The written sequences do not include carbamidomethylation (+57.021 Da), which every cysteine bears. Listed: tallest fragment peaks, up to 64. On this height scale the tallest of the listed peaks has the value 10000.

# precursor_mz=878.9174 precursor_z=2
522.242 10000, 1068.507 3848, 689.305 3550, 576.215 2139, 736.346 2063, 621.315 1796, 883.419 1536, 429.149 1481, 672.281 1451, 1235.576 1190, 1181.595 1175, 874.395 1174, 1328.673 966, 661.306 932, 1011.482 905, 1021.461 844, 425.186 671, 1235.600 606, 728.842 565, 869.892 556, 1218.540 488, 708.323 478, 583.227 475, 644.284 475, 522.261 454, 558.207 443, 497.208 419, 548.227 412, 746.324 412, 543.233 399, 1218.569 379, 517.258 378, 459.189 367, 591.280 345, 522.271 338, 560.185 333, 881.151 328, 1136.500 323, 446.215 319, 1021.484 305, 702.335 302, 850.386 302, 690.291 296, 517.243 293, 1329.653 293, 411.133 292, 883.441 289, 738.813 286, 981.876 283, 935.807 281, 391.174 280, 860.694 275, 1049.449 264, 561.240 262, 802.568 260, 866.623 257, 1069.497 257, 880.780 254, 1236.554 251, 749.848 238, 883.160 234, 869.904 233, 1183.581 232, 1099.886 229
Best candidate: GDAGQFLGQFDVPSYR, 99%
Formula: C79H113N21O25
Theoretical neutral mass: 1755.8216 Da
Precursor mass error: -0.8 ppm
Matched intensity: 47%
Cleavages seen: 10 of 15
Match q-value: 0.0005
Precursor neutral mass: 1755.820 Da
Labelled peaks: {"522.271": "y4", "558.207": "b6-18", "576.215": "b6", "591.280": "y10^2", "621.315": "y5", "672.281": "b7-17", "689.305": "b7", "728.842": "y12^2", "736.346": "y6", "746.324": "b8", "850.386": "y15^2", "869.904": "p-18^2", "874.395": "b9", "883.441": "y7", "1011.482": "y8", "1021.484": "b10", "1068.507": "y9", "1069.497": "y9 iso1", "1136.500": "b11", "1181.595": "y10", "1218.540": "b12-17", "1235.576": "b12", "1328.673": "y11"}

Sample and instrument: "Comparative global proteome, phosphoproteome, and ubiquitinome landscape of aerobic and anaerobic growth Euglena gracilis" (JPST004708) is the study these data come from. The sample derives from Euglena gracilis. The proteins had been digested by trypsin.